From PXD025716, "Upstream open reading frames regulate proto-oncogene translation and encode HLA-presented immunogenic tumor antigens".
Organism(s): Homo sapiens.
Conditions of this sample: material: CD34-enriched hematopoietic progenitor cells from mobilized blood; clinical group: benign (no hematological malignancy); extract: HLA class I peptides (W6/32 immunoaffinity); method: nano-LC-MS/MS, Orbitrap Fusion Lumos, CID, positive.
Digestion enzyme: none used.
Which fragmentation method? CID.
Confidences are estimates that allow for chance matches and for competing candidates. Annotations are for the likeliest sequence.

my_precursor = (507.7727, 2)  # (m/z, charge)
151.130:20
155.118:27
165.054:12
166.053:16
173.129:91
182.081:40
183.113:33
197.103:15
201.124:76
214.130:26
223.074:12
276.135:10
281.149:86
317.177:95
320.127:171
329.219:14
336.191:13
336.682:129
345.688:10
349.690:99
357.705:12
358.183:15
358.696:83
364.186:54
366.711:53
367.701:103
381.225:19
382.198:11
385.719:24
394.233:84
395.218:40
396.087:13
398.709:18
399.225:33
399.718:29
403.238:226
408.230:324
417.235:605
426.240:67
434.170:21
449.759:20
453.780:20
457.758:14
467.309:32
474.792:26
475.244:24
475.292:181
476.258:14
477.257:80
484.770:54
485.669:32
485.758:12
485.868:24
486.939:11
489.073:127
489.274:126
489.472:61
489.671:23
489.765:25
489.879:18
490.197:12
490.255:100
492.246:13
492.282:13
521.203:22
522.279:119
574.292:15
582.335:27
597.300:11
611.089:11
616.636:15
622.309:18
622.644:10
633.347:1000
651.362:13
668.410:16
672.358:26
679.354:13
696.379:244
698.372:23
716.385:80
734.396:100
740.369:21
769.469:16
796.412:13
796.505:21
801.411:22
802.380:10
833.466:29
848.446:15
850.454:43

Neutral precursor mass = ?
1013.531 Da, calculated as (m/z − 1.00728) × 2.

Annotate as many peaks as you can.
182.081: y1 +Y, 281.149: y2 +V, 382.198: y3 +T, 801.411: y7, 214.130: b2 +GR, 358.183: b4 +GS, 633.347: b6 +FK, 317.177: b6^2+, 734.396: b7 +T, 367.701: b7^2+, 833.466: b8 +V, 417.235: b8^2+, 364.186: y3-H2O, 492.282: y4-H2O, 197.103: b2-NH3, 716.385: b7-H2O, 358.696: b7-H2O^2+, 408.230: b8-H2O^2+, 173.129: internal-TV-CO, 183.113: internal-TV-H2O, 201.124: internal-TV, 329.219: internal-KTV

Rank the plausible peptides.
GRGSFKTVY (confidence 0.99)
Likely also present: GRAPISNPGM(ox)/2 at m/z 508.25, with 166.053: y1, 223.074: y2, 320.127: y3, 434.170: y4, 521.203: y5, 582.335: b6, 696.379: b7, 802.380: y8, 850.454: b9